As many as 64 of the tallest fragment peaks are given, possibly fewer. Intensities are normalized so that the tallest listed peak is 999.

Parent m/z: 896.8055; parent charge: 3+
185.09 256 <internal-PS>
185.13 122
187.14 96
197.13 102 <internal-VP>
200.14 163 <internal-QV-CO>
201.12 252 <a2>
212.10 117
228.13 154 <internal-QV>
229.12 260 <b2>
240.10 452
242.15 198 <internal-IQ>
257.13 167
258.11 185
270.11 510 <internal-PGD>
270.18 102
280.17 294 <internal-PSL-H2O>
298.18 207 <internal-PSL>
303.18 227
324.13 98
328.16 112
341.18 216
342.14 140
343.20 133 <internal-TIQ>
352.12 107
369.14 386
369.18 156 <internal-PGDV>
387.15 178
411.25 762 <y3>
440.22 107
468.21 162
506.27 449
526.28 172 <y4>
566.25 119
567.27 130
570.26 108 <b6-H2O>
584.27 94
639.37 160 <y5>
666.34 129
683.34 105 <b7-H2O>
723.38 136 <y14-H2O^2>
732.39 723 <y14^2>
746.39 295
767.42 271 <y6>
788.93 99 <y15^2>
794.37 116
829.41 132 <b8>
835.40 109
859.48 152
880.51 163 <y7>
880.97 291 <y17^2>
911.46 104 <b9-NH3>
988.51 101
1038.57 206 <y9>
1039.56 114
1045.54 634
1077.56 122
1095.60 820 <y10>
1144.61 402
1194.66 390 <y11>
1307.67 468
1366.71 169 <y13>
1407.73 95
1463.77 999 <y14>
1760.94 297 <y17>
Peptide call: VENGSTIQVPSLPGDVGGTIQLDHVR, near certain
Calculated monoisotopic mass: 2687.3879 Da
Error: +2.5 ppm
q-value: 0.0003

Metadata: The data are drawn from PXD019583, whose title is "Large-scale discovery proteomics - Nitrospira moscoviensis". Sample source (organism): Nitrospira moscoviensis. The sample: strain: M-1; genome: NZ_CP011801.1; material: cells; medium: NOB mineral salts medium with nitrite; setting: membrane bioreactor, steady state; extract: membrane protein fraction (DDM solubilised). Digested with trypsin. Source instrument: Q Exactive.